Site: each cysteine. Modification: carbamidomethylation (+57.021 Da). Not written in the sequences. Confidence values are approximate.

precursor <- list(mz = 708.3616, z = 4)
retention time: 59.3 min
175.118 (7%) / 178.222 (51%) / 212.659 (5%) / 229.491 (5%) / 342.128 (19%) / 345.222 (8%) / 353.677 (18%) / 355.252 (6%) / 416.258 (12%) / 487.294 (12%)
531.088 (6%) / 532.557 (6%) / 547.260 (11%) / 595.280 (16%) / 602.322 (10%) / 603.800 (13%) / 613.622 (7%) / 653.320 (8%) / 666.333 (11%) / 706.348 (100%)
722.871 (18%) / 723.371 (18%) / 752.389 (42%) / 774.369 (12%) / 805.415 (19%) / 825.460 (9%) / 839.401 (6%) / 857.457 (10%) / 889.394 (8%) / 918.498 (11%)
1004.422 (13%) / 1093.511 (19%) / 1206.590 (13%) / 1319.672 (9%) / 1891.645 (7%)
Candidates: {"GLTHADPKDPLGELLVGLDDGDDAAAVR": 0.90}
Protein match: Selenide, water dikinase (selD, I7G6L5)
Protein's organism: Mycolicibacterium smegmatis
Assignments:
175.118 (7%) (y(1)+) / 178.222 (51%) (?) / 212.659 (5%) (?) / 229.491 (5%) (?) / 342.128 (19%) (?) / 345.222 (8%) (y(3)+) / 353.677 (18%) (?) / 355.252 (6%) (?) / 416.258 (12%) (y(4)+) / 487.294 (12%) (y(5)+)
531.088 (6%) (?) / 532.557 (6%) (?) / 547.260 (11%) (?) / 595.280 (16%) (b(6)+) / 602.322 (10%) (y(6)+) / 603.800 (13%) (?) / 613.622 (7%) (?) / 653.320 (8%) (?) / 666.333 (11%) (b(13)++) / 706.348 (100%) (?)
722.871 (18%) (b(14)++) / 723.371 (18%) (b(14)++ M+1) / 752.389 (42%) (?) / 774.369 (12%) (y(8)+) / 805.415 (19%) (?) / 825.460 (9%) (?) / 839.401 (6%) (?) / 857.457 (10%) (b(17)++) / 889.394 (8%) (y(9)+) / 918.498 (11%) (?)
1004.422 (13%) (y(10)+) / 1093.511 (19%) (?) / 1206.590 (13%) (?) / 1319.672 (9%) (?) / 1891.645 (7%) (?)
Likely co-fragmented peptide: SSIHDLVPEDILVPEGFTR [z=3] - 653.32 = b(6)+, 706.35 = y(6)+, 752.39 = b(7)+, 805.42 = y(7)+, 918.50 = y(8)+, 1093.51 = b(10)+, 1206.59 = b(11)+, 1319.67 = b(12)+

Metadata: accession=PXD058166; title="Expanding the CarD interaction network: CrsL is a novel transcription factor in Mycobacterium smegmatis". Sample organism: Mycolicibacterium smegmatis. Sample conditions: material: cells; genotype: CarD-FLAG; treatment: anhydrotetracycline induction; dose: 1 ng/mL anhydrotetracycline; time: stationary phase (24 h); medium: Middlebrook 7H9 with 0.2% glycerol and 0.05% Tween 80; extract: anti-FLAG immunoprecipitation eluate. Digestion of the proteins employed trypsin. Fragmentation by HCD; spectra measured on Orbitrap Fusion Lumos.